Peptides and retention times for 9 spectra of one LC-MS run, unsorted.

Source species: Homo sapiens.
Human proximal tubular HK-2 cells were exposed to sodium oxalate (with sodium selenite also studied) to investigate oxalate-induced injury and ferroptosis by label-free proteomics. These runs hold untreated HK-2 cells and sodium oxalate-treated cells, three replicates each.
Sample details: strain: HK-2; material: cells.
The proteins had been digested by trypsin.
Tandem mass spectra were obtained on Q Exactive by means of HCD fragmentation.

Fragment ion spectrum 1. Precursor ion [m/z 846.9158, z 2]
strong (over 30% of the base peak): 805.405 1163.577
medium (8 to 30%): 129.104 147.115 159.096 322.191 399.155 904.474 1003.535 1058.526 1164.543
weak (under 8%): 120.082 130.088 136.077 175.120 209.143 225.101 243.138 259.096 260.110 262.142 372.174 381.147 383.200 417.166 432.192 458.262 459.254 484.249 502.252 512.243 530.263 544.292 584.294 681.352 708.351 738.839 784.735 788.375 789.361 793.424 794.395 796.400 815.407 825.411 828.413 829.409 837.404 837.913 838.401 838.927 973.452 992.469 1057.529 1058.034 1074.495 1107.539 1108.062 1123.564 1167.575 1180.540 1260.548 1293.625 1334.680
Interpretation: EETGIC(+57.02)VVPGSGFGQR
Estimated confidence: secure, 99%
Fragment annotation: 805.405 = y8; 1163.577 = y11; 904.474 = y9; 1003.535 = y10; 399.155 = b4-H2O; 120.082 = immonium F; 512.243 = b5-H2O; 175.120 = y1; 838.401 = precursor-NH3^2; 837.913 = precursor-H2O^2; 417.166 = b4; 259.096 = b2; 789.361 = b7; 260.110 = int(C(+57.02)V); 788.375 = y8-NH3; 708.351 = y7
RT: 48.4 min

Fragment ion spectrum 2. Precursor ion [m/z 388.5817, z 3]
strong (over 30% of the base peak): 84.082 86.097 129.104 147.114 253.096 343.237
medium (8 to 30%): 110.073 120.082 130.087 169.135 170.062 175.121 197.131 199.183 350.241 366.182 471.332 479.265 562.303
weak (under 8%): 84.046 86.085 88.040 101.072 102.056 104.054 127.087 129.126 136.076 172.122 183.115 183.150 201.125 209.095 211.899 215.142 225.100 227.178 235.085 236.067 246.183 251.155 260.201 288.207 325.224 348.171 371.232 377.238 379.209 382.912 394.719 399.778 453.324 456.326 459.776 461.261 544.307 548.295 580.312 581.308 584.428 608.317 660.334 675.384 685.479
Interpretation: DHLLTLKPVK
Estimated confidence: secure, 99%
Fragment annotation: 129.104 = y1-H2O; 86.097 = immonium L/I; 84.082 = immonium K-NH3; 147.114 = y1; 343.237 = y3; 253.096 = b2; 366.182 = b3; 130.087 = y1-NH3; 169.135 = int(PV-CO); 110.073 = immonium H; 562.303 = b5-H2O; 197.131 = int(PV); 479.265 = b4; 199.183 = int(LL-CO); 471.332 = y4; 580.312 = b5; 215.142 = int(LT); 325.224 = y3-H2O; 246.183 = y2; 225.100 = a2; 172.122 = y3^2; 675.384 = b6-H2O; 88.040 = a1; 399.778 = y7^2; 453.324 = y4-H2O; 227.178 = int(LL); 456.326 = y8^2; 584.428 = y5; 459.776 = b8^2; 348.171 = b3-H2O; 251.155 = int(HL); 461.261 = b4-H2O; 235.085 = b2-H2O
RT: 22.2 min

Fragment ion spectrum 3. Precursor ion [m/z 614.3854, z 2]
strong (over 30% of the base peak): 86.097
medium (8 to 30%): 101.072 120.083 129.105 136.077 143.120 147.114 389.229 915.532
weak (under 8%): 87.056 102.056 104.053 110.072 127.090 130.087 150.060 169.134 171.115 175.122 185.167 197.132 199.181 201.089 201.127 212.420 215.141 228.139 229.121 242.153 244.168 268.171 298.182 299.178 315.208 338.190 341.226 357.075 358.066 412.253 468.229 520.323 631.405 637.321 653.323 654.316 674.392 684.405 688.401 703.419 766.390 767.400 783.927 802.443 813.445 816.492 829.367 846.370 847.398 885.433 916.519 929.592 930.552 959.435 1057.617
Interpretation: AVQLLQFLAPK
Estimated confidence: secure, 99%
Fragment annotation: 86.097 = immonium L/I; 101.072 = immonium Q; 120.083 = immonium F; 143.120 = a2; 147.114 = y1; 129.105 = y1-H2O; 299.178 = b3; 244.168 = y2; 315.208 = y3; 171.115 = b2; 816.492 = y7; 929.592 = y8; 130.087 = y1-NH3; 298.182 = y3-NH3; 703.419 = y6; 242.153 = int(QL); 412.253 = b4
RT: 115.6 min

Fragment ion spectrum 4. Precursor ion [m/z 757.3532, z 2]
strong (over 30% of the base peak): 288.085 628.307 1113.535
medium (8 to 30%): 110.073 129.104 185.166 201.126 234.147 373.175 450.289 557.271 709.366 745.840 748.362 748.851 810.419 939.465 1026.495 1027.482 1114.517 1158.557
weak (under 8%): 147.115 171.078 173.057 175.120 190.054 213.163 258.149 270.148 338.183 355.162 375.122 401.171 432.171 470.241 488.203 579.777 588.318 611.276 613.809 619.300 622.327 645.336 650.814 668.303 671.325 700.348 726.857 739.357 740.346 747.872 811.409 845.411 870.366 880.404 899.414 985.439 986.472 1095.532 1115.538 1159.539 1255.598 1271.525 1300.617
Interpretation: GDDISSETSGDFRK
Estimated confidence: secure, 99%
Fragment annotation: 1113.535 = y10; 288.085 = b3; 1026.495 = y9; 810.419 = y7; 129.104 = y1-H2O; 450.289 = y3; 709.366 = y6; 373.175 = a4; 939.465 = y8; 557.271 = y10^2; 147.115 = y1; 173.057 = b2; 671.325 = y12^2; 470.241 = y8^2; 613.809 = y11^2; 401.171 = b4; 1095.532 = y10-H2O; 488.203 = b5
RT: 17.7 min

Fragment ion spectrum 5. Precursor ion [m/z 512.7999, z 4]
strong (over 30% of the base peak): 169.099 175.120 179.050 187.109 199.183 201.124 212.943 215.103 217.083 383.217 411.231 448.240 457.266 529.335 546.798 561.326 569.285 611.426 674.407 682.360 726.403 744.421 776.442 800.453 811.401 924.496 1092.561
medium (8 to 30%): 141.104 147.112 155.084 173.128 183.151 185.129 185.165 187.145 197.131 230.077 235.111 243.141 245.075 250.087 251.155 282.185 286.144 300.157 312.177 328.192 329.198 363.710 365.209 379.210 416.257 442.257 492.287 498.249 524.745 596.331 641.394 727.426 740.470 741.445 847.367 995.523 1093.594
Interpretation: KISSIQSIVPALEIAN(+0.98)AHR
Estimated confidence: secure, 99%
Fragment annotation: 546.798 = y10^2; 175.120 = y1; 569.285 = y5; 682.360 = y6; 383.217 = y3; 1092.561 = y10; 744.421 = b7; 924.496 = y8; 529.335 = b5; 811.401 = y7; 726.403 = b7-H2O; 995.523 = y9; 596.331 = y11^2; 329.198 = b6^2; 498.249 = y4; 363.710 = b7-H2O^2; 416.257 = b4; 312.177 = y2; 300.157 = int(IAN(+0.98))
RT: 79.0 min

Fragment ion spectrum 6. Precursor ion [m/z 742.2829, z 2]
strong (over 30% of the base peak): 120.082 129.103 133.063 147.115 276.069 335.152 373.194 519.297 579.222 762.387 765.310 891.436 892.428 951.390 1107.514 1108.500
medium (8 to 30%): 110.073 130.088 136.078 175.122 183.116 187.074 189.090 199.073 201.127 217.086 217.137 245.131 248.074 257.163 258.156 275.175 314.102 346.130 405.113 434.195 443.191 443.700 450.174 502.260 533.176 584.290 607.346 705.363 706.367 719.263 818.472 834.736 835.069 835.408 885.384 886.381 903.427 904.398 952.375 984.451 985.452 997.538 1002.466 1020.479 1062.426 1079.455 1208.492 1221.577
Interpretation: DC(+57.02)EQWWEDC(+57.02)R
Estimated confidence: secure, 99%
Fragment annotation: 765.310 = y5; 951.390 = y6; 335.152 = y2; 276.069 = b2; 579.222 = y4; 1079.455 = y7; 1208.492 = y8; 405.113 = b3; 450.174 = y3; 175.122 = y1; 1062.426 = y7-NH3; 533.176 = b4; 719.263 = b5; 248.074 = a2
RT: 35.6 min

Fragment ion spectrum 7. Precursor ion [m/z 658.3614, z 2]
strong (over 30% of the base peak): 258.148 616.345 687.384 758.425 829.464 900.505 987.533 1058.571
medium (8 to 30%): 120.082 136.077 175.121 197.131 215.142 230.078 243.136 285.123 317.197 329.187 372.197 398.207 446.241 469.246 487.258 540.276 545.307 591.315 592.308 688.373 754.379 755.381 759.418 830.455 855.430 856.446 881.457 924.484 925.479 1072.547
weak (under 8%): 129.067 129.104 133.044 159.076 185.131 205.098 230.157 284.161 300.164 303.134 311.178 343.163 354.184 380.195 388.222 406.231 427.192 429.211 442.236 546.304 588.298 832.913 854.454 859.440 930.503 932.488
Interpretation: SGIASAAAAAVEAAR
Estimated confidence: secure, 99%
Fragment annotation: 829.464 = y9; 987.533 = y11; 758.425 = y8; 258.148 = b3; 687.384 = y7; 900.505 = y10; 1058.571 = y12; 616.345 = y6; 329.187 = b4; 545.307 = y5; 398.207 = b5-H2O; 175.121 = y1; 446.241 = y4; 469.246 = b6-H2O; 317.197 = y3; 487.258 = b6; 406.231 = y9-H2O^2; 442.236 = y10-NH3^2; 429.211 = y4-NH3; 159.076 = int(AS); 185.131 = int(IA); 311.178 = b4-H2O
RT: 47.6 min

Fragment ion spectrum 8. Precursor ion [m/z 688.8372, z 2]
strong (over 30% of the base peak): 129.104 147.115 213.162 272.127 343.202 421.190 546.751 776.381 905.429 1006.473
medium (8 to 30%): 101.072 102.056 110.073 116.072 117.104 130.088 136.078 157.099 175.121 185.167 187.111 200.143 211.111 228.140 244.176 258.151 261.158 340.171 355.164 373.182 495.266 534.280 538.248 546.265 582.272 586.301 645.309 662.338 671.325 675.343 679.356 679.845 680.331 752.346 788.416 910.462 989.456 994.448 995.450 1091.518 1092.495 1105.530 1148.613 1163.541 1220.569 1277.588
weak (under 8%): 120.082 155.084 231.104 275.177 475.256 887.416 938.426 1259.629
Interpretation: VGDVTENQIC(+57.02)NK
Estimated confidence: secure, 99%
Fragment annotation: 272.127 = b3; 1006.473 = y8; 129.104 = a2; 421.190 = y3; 905.429 = y7; 776.381 = y6; 147.115 = y1; 534.280 = y4; 101.072 = immonium Q; 261.158 = y2; 680.331 = precursor-NH3^2; 157.099 = b2; 130.088 = y1-NH3; 1277.588 = y11; 989.456 = y8-NH3; 1105.530 = y9; 102.056 = immonium E; 645.309 = y5-NH3; 662.338 = y5; 1220.569 = y10; 887.416 = y7-H2O
RT: 17.7 min

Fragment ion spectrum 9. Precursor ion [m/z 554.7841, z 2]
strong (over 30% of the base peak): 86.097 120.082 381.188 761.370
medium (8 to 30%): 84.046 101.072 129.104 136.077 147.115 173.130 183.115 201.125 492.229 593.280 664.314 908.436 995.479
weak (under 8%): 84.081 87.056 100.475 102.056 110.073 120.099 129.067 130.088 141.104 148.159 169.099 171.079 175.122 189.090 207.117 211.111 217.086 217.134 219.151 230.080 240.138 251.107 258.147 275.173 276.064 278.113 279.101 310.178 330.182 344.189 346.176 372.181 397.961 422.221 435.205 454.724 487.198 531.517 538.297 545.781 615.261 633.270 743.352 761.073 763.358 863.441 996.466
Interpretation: ISFPATGC(+57.02)QK
Estimated confidence: secure, 99%
Fragment annotation: 120.082 = immonium F; 761.370 = y7; 86.097 = immonium L/I; 381.188 = y7^2; 129.104 = y1-H2O; 201.125 = b2; 664.314 = y6; 593.280 = y5; 183.115 = b2-H2O; 84.046 = immonium Q-NH3; 995.479 = y9; 147.115 = y1; 173.130 = a2; 101.072 = immonium Q; 908.436 = y8; 492.229 = y4; 330.182 = b3-H2O; 372.181 = y7-H2O^2; 454.724 = y8^2; 84.081 = immonium K-NH3; 169.099 = int(PA); 743.352 = y7-H2O; 130.088 = y1-NH3; 141.104 = int(PA-CO); 615.261 = int(PATGC(+57.02)Q); 275.173 = y2; 487.198 = int(PATGC(+57.02)); 258.147 = y2-NH3; 435.205 = y3; 545.781 = precursor-H2O^2
RT: 23.6 min